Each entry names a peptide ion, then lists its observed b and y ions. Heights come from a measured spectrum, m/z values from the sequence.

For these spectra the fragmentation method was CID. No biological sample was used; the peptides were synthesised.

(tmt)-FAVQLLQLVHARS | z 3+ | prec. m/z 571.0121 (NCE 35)
235.627=60 = y4 2+
262.151=50 = y2
285.161=50 = y5 2+
333.188=230 = y3
341.703=70 = y6 2+
377.239=20 = b1
405.733=70 = y7 2+
448.276=150 = b2
462.275=170 = y8 2+
470.247=729 = y4
518.817=90 = y9 2+
547.344=370 = b3
667.899=20 = y12 2+
675.403=949 = b4
682.399=669 = y6
689.924=260 = b10 2+
725.443=110 = b11 2+
788.487=999 = b5
810.458=739 = y7
901.571=260 = b6
923.542=140 = y8
1029.629=130 = b7
1036.626=40 = y9
1142.714=40 = b8
1241.782=40 = b9

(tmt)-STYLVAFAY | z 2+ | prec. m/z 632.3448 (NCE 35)
253.118=300 = y2
400.187=200 = y3
471.224=300 = y4
694.397=100 = b4
793.466=600 = b5
864.503=999 = b6
1011.571=700 = b7
1082.608=100 = b8

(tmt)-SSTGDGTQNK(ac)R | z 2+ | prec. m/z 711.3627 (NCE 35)
317.202=30 = b1
345.224=20 = y2
404.234=40 = b2
459.267=20 = y3
505.282=40 = b3
553.265=60 = y10 2+
562.303=40 = b4
587.326=20 = y4
624.307=80 = b10 2+
677.330=949 = b5
688.374=50 = y5
734.352=20 = b6
745.395=999 = y6
835.399=50 = b7
860.422=20 = y7
917.444=60 = y8
963.458=70 = b8
1018.491=50 = y9
1077.501=70 = b9
1105.523=60 = y10
1247.607=60 = b10

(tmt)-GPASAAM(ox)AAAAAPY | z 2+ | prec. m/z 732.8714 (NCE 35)
279.134=482 = y2
350.171=94 = y3
421.208=24 = y4
455.282=24 = b3
492.245=12 = y5
563.282=24 = y6
613.351=12 = b5
634.320=24 = y7
831.423=12 = b7
902.460=12 = b8
973.497=35 = b9
1010.461=24 = y11
1044.535=35 = b10
1115.572=165 = b11
1186.609=999 = b12

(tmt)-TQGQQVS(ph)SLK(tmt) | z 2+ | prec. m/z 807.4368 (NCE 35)
331.218=80 = b1
376.276=569 = y1
459.276=140 = b2
485.762=10 = y6 2+
489.360=170 = y2
516.298=50 = b3
549.792=20 = y7 2+
576.392=500 = y3
578.302=60 = y8 2+
642.332=50 = y9 2+
644.357=140 = b4
743.390=999 = y4
772.415=250 = b5
842.459=60 = y5
871.484=180 = b6
970.517=30 = y6
1038.482=20 = b7
1125.514=10 = b8
1155.597=70 = y8
1238.598=150 = b9

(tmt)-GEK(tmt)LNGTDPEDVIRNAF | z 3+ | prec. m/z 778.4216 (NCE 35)
416.234=20 = b2
443.792=10 = b4 2+
500.813=60 = b5 2+
529.324=20 = b6 2+
579.848=30 = b7 2+
588.288=30 = y10 2+
620.352=10 = y5
637.361=999 = b8 2+
667.323=10 = y12 2+
685.888=70 = b9 2+
719.420=150 = y6
724.344=30 = y13 2+
750.409=40 = b10 2+
807.922=200 = b11 2+
834.447=40 = y7
857.457=40 = b12 2+
913.999=20 = b13 2+
959.515=10 = y15 2+
1060.542=569 = y9
1273.715=10 = b8
1333.638=10 = y12

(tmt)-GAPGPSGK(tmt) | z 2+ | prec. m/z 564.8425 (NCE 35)
287.192=220 = b1
309.195=30 = y4 2+
358.229=519 = b2
376.276=100 = y1
386.232=60 = y6 2+
421.750=30 = y7 2+
433.297=100 = y2
455.282=20 = b3
512.303=100 = b4
520.329=200 = y3
617.382=120 = y4
674.403=80 = y5
696.388=30 = b6
753.409=40 = b7
771.456=999 = y6
842.493=60 = y7